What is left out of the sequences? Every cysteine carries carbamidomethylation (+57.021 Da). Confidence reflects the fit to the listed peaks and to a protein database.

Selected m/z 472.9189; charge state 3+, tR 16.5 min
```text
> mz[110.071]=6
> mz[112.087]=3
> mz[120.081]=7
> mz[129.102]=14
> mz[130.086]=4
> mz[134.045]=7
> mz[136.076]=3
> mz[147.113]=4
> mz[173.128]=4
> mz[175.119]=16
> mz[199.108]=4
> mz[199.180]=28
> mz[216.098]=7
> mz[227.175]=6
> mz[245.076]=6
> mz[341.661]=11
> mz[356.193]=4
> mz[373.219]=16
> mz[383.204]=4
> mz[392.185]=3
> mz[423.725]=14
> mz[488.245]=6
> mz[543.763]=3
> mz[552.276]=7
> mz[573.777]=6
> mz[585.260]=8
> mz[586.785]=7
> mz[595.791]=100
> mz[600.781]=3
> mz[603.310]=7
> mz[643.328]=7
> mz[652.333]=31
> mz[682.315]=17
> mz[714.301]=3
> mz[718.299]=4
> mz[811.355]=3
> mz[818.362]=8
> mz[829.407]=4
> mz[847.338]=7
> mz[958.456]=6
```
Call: LLSQESRTEPTR (99%)
Mods: none
Calculated mass: 1415.7369 Da
Precursor error: -1.4 ppm
Explained intensity: 67%
Bonds covered: 8 of 11
Marked peaks: 595.791 -> y10++, 652.333 -> y11++, 199.180 -> a2, 175.119 -> y1, 373.219 -> y3, 423.725 -> y7++, 643.328 -> y11-H2O++, 586.785 -> y10-H2O++, 552.276 -> y9++, 216.098 -> internal SQ, 603.310 -> y5, 488.245 -> y8++, 227.175 -> b2, 958.456 -> y8-NH3, 199.108 -> internal PT, 356.193 -> y3-NH3, 543.763 -> y9-NH3++, 112.087 -> R-NH3 immonium

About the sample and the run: Experimental condition: run type: standard. For these spectra the fragmentation method was HCD. The peptides are synthetic standards.